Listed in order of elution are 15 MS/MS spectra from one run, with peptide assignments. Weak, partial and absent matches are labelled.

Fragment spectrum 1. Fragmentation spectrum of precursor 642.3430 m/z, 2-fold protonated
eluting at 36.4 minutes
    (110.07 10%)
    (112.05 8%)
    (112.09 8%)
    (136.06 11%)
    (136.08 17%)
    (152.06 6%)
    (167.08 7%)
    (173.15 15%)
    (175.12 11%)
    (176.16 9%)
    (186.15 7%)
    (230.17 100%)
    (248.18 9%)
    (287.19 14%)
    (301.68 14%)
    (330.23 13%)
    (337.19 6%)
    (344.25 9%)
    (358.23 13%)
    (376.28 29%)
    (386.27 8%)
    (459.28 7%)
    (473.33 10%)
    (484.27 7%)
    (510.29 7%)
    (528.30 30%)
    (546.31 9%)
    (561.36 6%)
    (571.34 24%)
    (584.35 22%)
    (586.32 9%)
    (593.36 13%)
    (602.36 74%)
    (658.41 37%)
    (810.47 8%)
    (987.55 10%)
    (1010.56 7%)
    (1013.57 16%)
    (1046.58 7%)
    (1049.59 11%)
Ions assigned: y1 +K[+229.1629] (376.28); y3 +GQ (561.36); y4 +P (658.41); b1 +[+229.1629]-G (287.19); b2 +A (358.23); b3 +T (459.28); b4-H3PO4 (528.30); a2 (330.23); parent-H3PO4^2 (593.36); whole tag (230.17)
Interpretation: [+229.1629]-GATS[+79.9663]PGQK[+229.1629]
Assignment confidence: high
Could also be: nothing close

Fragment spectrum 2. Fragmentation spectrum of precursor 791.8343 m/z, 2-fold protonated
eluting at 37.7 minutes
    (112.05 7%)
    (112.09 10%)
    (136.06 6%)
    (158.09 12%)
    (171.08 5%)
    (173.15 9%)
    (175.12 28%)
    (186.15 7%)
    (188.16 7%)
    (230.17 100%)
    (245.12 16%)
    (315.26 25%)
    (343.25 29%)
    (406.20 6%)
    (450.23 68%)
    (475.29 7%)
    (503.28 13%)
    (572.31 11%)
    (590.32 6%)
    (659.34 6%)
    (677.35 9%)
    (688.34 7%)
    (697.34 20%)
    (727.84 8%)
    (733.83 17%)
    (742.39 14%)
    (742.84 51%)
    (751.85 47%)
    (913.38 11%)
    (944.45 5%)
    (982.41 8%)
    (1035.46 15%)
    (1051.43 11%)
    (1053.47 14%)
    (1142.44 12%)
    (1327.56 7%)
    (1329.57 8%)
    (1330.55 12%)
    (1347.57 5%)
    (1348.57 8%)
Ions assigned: y1 +R (175.12); y4 +TSS (450.23); b1 +[+229.1629]-L (343.25); b2 +C[+57.0215] (503.28); b3 +S (590.32); b4 +S (677.35); y1-NH3 (158.09); y2-NH3 (245.12); y10-H3PO4 (982.41); y11-H3PO4 (1142.44); b3-H2O (572.31); b4-H2O (659.34); b8-H3PO4 (1035.46); a1 (315.26); a2 (475.29); parent-H3PO4^2 (742.84); immonium R-NH3 (112.09); whole tag (230.17)
Interpretation: [+229.1629]-LC[+57.0215]SSS[+79.9663]SSDTSSR
Assignment confidence: very low
Could also be: [+229.1629]-LC[+57.0215]SSSS[+79.9663]SDTSSR, very low; [+229.1629]-LC[+57.0215]SSSSS[+79.9663]DTSSR, very low; [+229.1629]-LC[+57.0215]S[+79.9663]SSSSDTSSR, very low

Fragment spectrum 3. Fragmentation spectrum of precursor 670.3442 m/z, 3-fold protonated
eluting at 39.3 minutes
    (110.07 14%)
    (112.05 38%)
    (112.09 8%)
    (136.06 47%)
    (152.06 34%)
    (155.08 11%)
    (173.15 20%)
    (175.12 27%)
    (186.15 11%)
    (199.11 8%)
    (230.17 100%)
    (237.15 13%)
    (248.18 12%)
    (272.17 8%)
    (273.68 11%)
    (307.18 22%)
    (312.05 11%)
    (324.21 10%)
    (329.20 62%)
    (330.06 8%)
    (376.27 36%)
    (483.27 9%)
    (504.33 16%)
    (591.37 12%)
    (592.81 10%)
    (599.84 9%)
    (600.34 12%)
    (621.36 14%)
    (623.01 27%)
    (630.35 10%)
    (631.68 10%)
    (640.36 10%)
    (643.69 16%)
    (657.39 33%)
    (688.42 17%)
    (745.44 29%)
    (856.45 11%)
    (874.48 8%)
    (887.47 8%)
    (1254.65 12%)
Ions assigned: y1 +K[+229.1629] (376.27); y2 +Q (504.33); y3 +S (591.37); y4 +P (688.42); y5 +G (745.44); y6 +E (874.48); y10 (1254.65); b2^2 +[+229.1629]-SR (237.15); b4-H3PO4 (657.39); b4-H3PO4^2 (329.20); immonium R-NH3 (112.09); whole tag (230.17)
Interpretation: [+229.1629]-SRTT[+79.9663]PGPEEGPSQK[+229.1629]
Assignment confidence: fairly high
Could also be: [+229.1629]-SRT[+79.9663]TPGPEEGPSQK[+229.1629], very low

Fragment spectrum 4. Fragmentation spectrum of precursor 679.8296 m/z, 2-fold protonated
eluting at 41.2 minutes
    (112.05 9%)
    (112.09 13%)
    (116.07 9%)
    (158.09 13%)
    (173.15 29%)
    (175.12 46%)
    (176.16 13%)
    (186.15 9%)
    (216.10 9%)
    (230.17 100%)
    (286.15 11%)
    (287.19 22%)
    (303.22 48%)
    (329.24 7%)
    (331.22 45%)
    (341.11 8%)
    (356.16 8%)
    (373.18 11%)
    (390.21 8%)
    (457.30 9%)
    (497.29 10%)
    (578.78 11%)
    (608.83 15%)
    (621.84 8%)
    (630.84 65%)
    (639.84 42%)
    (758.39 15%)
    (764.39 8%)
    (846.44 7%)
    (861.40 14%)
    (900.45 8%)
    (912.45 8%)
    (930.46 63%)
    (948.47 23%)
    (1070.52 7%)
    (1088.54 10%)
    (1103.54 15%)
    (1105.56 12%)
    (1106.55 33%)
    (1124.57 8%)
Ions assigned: y1 +R (175.12); y3 +SQ (390.21); y7 (764.39); b1 +[+229.1629]-T (331.22); y1-NH3 (158.09); y2-NH3 (286.15); y3-NH3 (373.18); y9-H3PO4 (930.46); b3-H3PO4 (497.29); b6-H3PO4 (758.39); a1 (303.22); parent-H3PO4^2 (630.84); int SQ (216.10); immonium R-NH3 (112.09); whole tag (230.17)
Interpretation: [+229.1629]-TPS[+79.9663]SSSLSQR
Assignment confidence: fairly high
Could also be: nothing close

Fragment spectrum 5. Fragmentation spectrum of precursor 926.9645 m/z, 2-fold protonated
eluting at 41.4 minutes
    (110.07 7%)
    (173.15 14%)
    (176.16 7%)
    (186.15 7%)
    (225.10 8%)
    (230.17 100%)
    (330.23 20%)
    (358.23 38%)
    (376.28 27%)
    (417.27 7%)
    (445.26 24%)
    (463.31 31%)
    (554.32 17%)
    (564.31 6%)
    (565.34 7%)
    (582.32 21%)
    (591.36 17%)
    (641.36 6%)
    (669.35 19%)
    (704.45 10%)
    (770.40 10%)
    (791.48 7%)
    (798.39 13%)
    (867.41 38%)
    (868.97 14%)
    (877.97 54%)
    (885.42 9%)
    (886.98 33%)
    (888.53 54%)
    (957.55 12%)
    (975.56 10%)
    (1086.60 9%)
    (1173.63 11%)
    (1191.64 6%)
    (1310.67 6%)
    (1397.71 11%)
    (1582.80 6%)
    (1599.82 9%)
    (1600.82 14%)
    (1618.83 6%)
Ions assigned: y1 +K[+229.1629] (376.28); y2 +S (463.31); y3 +Q (591.36); y4 +L (704.45); y5 +S (791.48); y6 +P (888.53); b1 +[+229.1629]-Q (358.23); b2 +S (445.26); b3 +H (582.32); b4 +S (669.35); b5 +E (798.39); y7-H3PO4 (957.55); y8-H3PO4 (1086.60); y9-H3PO4 (1173.63); y11-H3PO4 (1397.71); b3-H2O (564.31); b6-H3PO4 (867.41); a1 (330.23); a2 (417.27); a3 (554.32); a4 (641.36); a5 (770.40); parent-H3PO4^2 (877.97); int SH (225.10); immonium H (110.07); whole tag (230.17)
Interpretation: [+229.1629]-QSHSES[+79.9663]PSLQSK[+229.1629]
Assignment confidence: high
Could also be: nothing close

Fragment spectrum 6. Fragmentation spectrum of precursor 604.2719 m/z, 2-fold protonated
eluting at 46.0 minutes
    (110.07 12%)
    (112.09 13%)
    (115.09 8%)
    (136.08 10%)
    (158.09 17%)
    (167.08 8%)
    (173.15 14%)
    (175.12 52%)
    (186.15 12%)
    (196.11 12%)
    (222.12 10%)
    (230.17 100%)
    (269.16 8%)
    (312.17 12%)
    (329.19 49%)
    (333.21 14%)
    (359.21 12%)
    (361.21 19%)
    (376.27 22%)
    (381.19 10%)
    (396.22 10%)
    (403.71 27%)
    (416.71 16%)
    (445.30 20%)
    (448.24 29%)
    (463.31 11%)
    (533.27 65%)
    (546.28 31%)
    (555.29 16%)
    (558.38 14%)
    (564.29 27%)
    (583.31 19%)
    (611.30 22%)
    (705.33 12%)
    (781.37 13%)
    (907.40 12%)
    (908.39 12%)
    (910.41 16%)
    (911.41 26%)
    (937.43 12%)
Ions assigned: y1 +R (175.12); y3 +PG (329.19); b1 +[+229.1629]-M (361.21); b2 +S (448.24); b3 +Y (611.30); y1-NH3 (158.09); y3-NH3 (312.17); b5-H3PO4 (781.37); a1 (333.21); a3 (583.31); immonium R-NH3 (112.09); immonium Y (136.08); whole tag (230.17)
Interpretation: [+229.1629]-MSYTS[+79.9663]PGR
Assignment confidence: fairly high
Could also be: nothing close

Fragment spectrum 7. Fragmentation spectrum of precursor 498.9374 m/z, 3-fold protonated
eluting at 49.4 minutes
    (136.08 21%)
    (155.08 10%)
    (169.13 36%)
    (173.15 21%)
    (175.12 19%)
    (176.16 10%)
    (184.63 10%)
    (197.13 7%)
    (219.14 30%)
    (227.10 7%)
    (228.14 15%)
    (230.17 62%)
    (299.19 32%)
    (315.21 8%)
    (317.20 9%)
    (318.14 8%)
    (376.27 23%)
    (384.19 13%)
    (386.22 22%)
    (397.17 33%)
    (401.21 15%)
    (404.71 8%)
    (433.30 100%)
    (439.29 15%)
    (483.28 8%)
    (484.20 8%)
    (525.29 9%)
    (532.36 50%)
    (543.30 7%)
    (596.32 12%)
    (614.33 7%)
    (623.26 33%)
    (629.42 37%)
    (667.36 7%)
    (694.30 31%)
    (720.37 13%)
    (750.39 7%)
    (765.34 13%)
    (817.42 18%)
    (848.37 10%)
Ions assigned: y1 +K[+229.1629] (376.27); y2 +G (433.30); y3 +V (532.36); y4 +P (629.42); y4^2 (315.21); b1 +[+229.1629]-S[+79.9663] (397.17); b3 +PE (623.26); b4 +A (694.30); b5 +A (765.34); b3-H3PO4 (525.29); b4-H3PO4 (596.32); b5-H3PO4 (667.36); b6-H2O (848.37); int PV-CO (169.13); int PV (197.13); int PE (227.10); whole tag (230.17)
Interpretation: [+229.1629]-S[+79.9663]PEAATPVGK[+229.1629]
Assignment confidence: high
Could also be: nothing close

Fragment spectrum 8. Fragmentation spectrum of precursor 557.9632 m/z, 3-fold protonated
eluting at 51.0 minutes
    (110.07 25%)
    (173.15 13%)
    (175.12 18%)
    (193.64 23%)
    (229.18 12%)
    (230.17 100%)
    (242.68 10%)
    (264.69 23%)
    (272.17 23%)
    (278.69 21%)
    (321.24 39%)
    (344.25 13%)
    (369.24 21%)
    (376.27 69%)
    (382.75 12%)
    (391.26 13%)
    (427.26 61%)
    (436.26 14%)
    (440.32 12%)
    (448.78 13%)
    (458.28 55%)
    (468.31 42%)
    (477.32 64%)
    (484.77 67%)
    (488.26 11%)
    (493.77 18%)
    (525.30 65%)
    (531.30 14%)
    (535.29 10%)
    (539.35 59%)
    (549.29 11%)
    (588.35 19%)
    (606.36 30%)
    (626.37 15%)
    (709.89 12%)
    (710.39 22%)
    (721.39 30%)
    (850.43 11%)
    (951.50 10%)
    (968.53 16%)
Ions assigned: y1 +K[+229.1629] (376.27); y2 +T (477.32); y3 +E (606.36); y4 +D (721.39); b1^2 +[+229.1629]-R (193.64); b3^2 +VA (278.69); y3-H2O (588.35); b2-NH3 (468.31); b3-NH3 (539.35); b6-H3PO4^2 (427.26); b7-H3PO4 (968.53); b7-H3PO4^2 (484.77); b8-H3PO4^2 (549.29); parent-H3PO4^3 (525.30); whole tag (230.17)
Interpretation: [+229.1629]-RVALS[+79.9663]DDETK[+229.1629]
Assignment confidence: high
Could also be: nothing close

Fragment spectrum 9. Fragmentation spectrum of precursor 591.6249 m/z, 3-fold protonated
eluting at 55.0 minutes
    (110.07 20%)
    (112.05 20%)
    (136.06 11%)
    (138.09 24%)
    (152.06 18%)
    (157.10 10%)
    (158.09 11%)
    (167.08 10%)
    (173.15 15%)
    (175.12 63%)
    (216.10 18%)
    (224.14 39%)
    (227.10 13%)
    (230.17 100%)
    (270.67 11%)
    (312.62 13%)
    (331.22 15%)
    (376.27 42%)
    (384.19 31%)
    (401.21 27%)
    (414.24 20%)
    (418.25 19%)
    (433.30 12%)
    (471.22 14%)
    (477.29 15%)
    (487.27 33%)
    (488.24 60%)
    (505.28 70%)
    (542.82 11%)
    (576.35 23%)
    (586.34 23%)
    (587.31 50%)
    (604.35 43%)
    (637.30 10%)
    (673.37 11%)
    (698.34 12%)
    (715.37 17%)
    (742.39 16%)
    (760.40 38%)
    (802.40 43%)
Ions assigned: y1 +R (175.12); y3 +PE (401.21); y4 +S (488.24); y5 +V (587.31); y6 +Q (715.37); y7 +S (802.40); b1 +[+229.1629]-T (331.22); b2 +S (418.25); b3 +S (505.28); b4 +V (604.35); y1-NH3 (158.09); y3-NH3 (384.19); y4-NH3 (471.22); y6-NH3 (698.34); b3-H2O (487.27); b4-H2O (586.34); b5-H2O (673.37); b6-H3PO4 (760.40); a3 (477.29); a4 (576.35); int SQ (216.10); int PE (227.10); whole tag (230.17)
Interpretation: [+229.1629]-TSSVSS[+79.9663]ISQVSPER
Assignment confidence: low
Could also be: [+229.1629]-TSSVS[+79.9663]SISQVSPER, low

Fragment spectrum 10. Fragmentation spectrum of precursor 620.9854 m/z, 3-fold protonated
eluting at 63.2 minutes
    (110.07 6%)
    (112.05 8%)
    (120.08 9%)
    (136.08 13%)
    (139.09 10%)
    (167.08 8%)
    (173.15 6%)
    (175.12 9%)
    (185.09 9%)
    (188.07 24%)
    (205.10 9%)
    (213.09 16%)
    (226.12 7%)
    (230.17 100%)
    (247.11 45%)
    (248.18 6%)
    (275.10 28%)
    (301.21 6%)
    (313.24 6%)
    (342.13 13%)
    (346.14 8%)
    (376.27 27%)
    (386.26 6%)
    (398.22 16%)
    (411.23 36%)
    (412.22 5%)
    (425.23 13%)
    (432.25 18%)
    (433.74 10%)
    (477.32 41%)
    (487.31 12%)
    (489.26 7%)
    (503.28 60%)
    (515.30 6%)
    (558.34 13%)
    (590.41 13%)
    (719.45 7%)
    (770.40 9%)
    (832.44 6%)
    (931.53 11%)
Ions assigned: y1 +K[+229.1629] (376.27); y2 +T (477.32); y3 +I (590.41); y4 +E (719.45); y6 +PD (931.53); b2-H3PO4 (275.10); b3-H3PO4 (346.14); b5-H3PO4 (832.44); int PDE (342.13); int AEK[+229.1629] (558.34); immonium Y (136.08); whole tag (230.17)
Interpretation: [+42.0106]-S[+79.9663]YAEK[+229.1629]PDEITK[+229.1629]
Assignment confidence: high
Could also be: nothing close

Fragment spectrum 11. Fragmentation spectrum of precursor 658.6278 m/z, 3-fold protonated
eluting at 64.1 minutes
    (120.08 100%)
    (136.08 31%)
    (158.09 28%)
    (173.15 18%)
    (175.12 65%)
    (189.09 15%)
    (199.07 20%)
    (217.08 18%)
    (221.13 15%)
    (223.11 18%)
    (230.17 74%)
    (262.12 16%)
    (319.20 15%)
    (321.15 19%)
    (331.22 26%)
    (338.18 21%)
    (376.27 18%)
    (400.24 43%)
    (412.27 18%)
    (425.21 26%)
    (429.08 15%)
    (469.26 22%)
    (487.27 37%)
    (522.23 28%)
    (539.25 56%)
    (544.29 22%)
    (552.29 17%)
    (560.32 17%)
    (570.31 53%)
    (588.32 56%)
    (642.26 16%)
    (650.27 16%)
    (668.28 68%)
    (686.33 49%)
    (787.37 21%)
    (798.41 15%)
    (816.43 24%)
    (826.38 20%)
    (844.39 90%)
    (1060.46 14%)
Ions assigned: y1 +R (175.12); y2 +Y (338.18); y3 +S (425.21); y4 +N (539.25); y5 +F (686.33); y6 +T (787.37); y7 +G (844.39); y9 +SE (1060.46); b1 +[+229.1629]-T (331.22); y1-NH3 (158.09); y2-NH3 (321.15); y4-NH3 (522.23); y7-H2O (826.38); b2-H3PO4 (400.24); b3-H3PO4 (487.27); b4-H3PO4 (588.32); b4-H2O (668.28); b6-H3PO4 (816.43); int ST (189.09); int SE-H2O (199.07); int SE (217.08); int FN (262.12); immonium F (120.08); immonium Y (136.08); whole tag (230.17)
Interpretation: [+229.1629]-TS[+79.9663]STLDSEGTFNSYR
Assignment confidence: fairly high
Could also be: [+229.1629]-TSS[+79.9663]TLDSEGTFNSYR, very low

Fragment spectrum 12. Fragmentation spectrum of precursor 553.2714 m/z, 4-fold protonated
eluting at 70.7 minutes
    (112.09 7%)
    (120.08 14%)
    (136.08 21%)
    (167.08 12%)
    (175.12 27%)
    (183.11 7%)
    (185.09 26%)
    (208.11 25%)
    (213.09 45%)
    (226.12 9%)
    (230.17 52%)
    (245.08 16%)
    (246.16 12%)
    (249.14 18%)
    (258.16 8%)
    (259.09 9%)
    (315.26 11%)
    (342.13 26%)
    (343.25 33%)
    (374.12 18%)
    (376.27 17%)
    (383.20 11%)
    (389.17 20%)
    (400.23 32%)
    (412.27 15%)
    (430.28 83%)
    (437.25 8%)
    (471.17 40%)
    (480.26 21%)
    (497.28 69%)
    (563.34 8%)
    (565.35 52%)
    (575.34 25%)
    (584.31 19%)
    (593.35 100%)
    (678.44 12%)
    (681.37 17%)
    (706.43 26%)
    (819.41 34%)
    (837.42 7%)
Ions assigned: y1 +R (175.12); y3 +PQ (400.23); y4 +P (497.28); y4^2 (249.14); y5 +S (584.31); y6 +P (681.37); b1 +[+229.1629]-I (343.25); b2 +S (430.28); b3 +Y (593.35); b4 +I (706.43); y3-NH3 (383.20); y4-NH3 (480.26); y8-H3PO4 (837.42); b2-H2O (412.27); b3-H2O (575.34); a1 (315.26); a3 (565.35); a4 (678.44); int PS-H2O (167.08); int PS (185.09); int PD (213.09); int PQ (226.12); int DE (245.08); int EE (259.09); int PDE (342.13); int DEE (374.12); int PDEE (471.17); immonium R-NH3 (112.09); immonium Y (136.08); whole tag (230.17)
Interpretation: [+229.1629]-ISYIPDEEVSS[+79.9663]PSPPQR
Assignment confidence: medium
Could also be: [+229.1629]-ISYIPDEEVS[+79.9663]SPSPPQR, very low

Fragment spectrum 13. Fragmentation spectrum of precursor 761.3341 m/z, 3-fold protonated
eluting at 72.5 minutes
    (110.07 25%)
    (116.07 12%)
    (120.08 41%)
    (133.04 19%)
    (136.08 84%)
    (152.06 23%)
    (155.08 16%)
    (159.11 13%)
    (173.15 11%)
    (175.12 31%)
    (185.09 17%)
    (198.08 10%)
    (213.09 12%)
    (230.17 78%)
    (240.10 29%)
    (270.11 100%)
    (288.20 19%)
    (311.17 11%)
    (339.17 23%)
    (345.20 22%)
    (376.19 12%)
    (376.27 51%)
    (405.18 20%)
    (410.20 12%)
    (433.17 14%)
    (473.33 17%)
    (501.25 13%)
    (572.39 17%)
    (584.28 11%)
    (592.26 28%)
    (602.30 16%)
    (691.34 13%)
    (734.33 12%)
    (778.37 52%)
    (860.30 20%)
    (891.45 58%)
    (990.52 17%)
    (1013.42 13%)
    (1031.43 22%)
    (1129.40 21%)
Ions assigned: y1 +R (175.12); y3 +NS (376.19); y5 +SE (592.26); y6 +V (691.34); y7 +S (778.37); y8 +L (891.45); y9 +V (990.52); b1 +[+229.1629]-D (345.20); b5 (860.30); b8 +PGD (1129.40); b3-H3PO4 (501.25); b4-H3PO4 (602.30); b8-H3PO4 (1031.43); int PGD (270.11); int PGDY (433.17); immonium C(cam) (133.04); immonium Y (136.08); whole tag (230.17)
Interpretation: [+229.1629]-DSS[+79.9663]TC[+57.0215]PGDYVLSVSENSR
Assignment confidence: low
Could also be: [+229.1629]-DS[+79.9663]STC[+57.0215]PGDYVLSVSENSR, very low; [+229.1629]-DSST[+79.9663]C[+57.0215]PGDYVLSVSENSR, very low

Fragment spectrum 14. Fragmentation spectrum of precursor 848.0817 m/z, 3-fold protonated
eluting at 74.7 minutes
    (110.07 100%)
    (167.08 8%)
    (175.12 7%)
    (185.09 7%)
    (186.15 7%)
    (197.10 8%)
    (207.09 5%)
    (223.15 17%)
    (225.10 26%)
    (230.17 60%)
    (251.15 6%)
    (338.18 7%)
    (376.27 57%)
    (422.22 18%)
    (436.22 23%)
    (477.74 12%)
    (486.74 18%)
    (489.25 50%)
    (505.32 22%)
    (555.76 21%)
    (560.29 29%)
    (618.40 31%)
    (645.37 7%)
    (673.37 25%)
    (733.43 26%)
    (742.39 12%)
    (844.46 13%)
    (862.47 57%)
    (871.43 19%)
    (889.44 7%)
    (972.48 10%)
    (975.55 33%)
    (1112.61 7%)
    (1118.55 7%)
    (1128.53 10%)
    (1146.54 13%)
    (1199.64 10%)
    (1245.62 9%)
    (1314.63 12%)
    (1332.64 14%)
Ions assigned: y1 +K[+229.1629] (376.27); y2 +E (505.32); y3 +L (618.40); y4 +D (733.43); y5 +E (862.47); y6 +I (975.55); y7 +H (1112.61); y8 +S (1199.64); y18^2 (1128.53); b3 +[+229.1629]-GSD (489.25); b4 +A (560.29); b5 +L (673.37); y5-H2O (844.46); b6-H3PO4 (742.39); b7-H3PO4 (871.43); b8-H3PO4 (972.48); b10-H3PO4 (1146.54); b11-H3PO4 (1245.62); b12-H3PO4 (1332.64); a5 (645.37); int SH-CO (197.10); int SH-H2O (207.09); int HI-CO (223.15); int SH (225.10); int HI (251.15); int SHI (338.18); immonium H (110.07); whole tag (230.17)
Interpretation: [+229.1629]-GSDALS[+79.9663]ETSSVSHIEDLEK[+229.1629]
Assignment confidence: low
Could also be: [+229.1629]-GSDALSET[+79.9663]SSVSHIEDLEK[+229.1629], very low; [+229.1629]-GSDALSETSS[+79.9663]VSHIEDLEK[+229.1629], very low; [+229.1629]-GSDALSETS[+79.9663]SVSHIEDLEK[+229.1629], very low

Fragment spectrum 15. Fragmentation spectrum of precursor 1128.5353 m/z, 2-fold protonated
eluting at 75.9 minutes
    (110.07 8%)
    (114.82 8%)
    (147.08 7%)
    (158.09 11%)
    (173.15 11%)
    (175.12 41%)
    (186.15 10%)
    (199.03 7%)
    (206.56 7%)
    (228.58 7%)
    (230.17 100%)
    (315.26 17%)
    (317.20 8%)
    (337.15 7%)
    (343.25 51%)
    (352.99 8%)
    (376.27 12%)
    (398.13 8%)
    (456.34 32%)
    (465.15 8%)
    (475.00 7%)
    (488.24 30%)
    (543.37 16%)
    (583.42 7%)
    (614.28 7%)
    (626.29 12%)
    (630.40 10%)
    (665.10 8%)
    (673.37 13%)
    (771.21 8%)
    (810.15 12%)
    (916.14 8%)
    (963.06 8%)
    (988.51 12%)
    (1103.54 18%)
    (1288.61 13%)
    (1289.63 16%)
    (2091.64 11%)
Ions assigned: y1 +R (175.12); y4 +PTD (488.24); b1 +[+229.1629]-L (343.25); b2 +L (456.34); b3 +S (543.37); b4 +S (630.40); b7 +NED (988.51); b8 +D (1103.54); b10 +AN (1288.61); y1-NH3 (158.09); a1 (315.26); whole tag (230.17)
Interpretation: [+229.1629]-LLSSNEDDANILSS[+79.9663]PTDR
Assignment confidence: fairly high
Could also be: [+229.1629]-LLSSNEDDANILS[+79.9663]SPTDR, very low

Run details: The specimen is from Homo sapiens. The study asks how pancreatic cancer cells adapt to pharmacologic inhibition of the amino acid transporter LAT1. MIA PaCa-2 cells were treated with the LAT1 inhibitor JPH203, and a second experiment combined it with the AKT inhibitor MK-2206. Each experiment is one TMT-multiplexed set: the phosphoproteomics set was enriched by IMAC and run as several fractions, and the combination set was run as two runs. Peptides were generated by digestion with trypsin. Tandem mass spectra were obtained on Q Exactive.